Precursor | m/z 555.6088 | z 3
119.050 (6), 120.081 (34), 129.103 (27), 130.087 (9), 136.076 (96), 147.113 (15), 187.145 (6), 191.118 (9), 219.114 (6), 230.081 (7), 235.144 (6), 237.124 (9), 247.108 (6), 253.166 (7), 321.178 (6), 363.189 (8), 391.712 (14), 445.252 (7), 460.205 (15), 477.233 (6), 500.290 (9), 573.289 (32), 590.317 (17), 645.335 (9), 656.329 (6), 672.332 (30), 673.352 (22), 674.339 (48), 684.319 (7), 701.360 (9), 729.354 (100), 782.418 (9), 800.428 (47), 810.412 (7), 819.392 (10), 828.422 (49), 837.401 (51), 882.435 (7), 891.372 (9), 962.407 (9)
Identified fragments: no ion series assigned
Top candidate: not identified

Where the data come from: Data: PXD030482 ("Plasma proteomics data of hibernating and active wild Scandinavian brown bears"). The sample is from Ursus arctos arctos. EDTA plasma denatured with deoxycholate, reduced, alkylated, 50K MWCO filtration, permeate trypsin digested, StageTip desalted; nanoLC (C18, 60 min gradient) Q Exactive HF, data-dependent top-20 HCD, positive mode. Sample conditions: material: blood plasma (EDTA); extract: 50K MWCO filter permeate. Digestion: trypsin. Acquisition details: instrument Q Exactive HF, fragmentation HCD.